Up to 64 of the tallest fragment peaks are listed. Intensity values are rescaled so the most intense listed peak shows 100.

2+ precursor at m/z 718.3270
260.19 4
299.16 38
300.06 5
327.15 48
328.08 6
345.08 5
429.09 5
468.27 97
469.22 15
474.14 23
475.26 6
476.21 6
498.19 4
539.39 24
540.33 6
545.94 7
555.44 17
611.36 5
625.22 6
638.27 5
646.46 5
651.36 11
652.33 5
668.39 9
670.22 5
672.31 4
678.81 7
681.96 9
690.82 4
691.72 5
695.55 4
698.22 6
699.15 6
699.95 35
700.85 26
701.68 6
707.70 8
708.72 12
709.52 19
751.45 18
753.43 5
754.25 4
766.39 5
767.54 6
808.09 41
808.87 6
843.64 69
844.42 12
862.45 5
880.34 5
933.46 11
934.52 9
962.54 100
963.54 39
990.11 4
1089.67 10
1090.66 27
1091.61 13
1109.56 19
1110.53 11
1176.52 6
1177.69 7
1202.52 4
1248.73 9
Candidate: M[Dioxidation]YFPDVEFDIK (0.40)
Neutral mass: 1434.639 Da
Annotation: 260.19: y2, 651.36: y5, 962.54: y8, 1109.56: y9, 555.44: y9^2, 327.15: b2, 474.14: b3, 1176.52: b9, 668.39: b5-H2O, 299.16: a2, 709.52: prec-H2O^2, 475.26: b3 13C, 652.33: y5 13C, 963.54: y8 13C, 1110.53: y9 13C

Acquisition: The protease here was trypsin. Instrument used: Orbitrap Fusion Lumos. Fragmentation used: CID. Low-resolution MS/MS; allow 0.5 m/z on fragment masses.